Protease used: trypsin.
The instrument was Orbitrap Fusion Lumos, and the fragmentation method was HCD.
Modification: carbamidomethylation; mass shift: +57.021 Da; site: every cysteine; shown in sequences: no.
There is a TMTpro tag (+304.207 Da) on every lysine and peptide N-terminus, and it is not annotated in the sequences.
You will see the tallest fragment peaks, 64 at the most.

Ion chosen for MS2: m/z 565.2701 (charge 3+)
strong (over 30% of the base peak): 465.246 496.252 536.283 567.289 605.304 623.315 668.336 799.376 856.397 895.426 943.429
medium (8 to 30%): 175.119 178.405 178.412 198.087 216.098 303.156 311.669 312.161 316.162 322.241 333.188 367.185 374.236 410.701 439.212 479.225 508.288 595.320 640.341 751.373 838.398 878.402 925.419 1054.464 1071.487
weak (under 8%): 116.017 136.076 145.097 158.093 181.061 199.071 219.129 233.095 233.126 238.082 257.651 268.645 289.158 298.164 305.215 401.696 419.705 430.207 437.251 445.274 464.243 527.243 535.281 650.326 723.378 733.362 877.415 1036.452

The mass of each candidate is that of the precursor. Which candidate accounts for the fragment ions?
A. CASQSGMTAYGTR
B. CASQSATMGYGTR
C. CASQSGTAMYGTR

(A)
The counts of b and y ions that match are 15 for A, 11 for B and 13 for C.

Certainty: 0.99
Labelled peaks:
imm. Y	136.076
y1-NH3+	158.093
y1+	175.119
int. SQ-H2O	198.087
int. SQ	216.098
int. MT	233.095
whole tag	305.215
y3-NH3+	316.162
y3+	333.188
a1+	437.251
b1+	465.246
y4-NH3+	479.225
y4+	496.252
a2+	508.288
y10-H2O++	527.243
b2+	536.283
y5+	567.289
a3+	595.320
b3-H2O+	605.304
b3+	623.315
y6-H2O+	650.326
y6+	668.336
a4+	723.378
b4-H2O+	733.362
b4+	751.373
y7+	799.376
b5+	838.398
y8+	856.397
b6-H2O+	877.415
b6-NH3+	878.402
b6+	895.426
y9-H2O+	925.419
y9+	943.429
y10-NH3+	1054.464
y10+	1071.487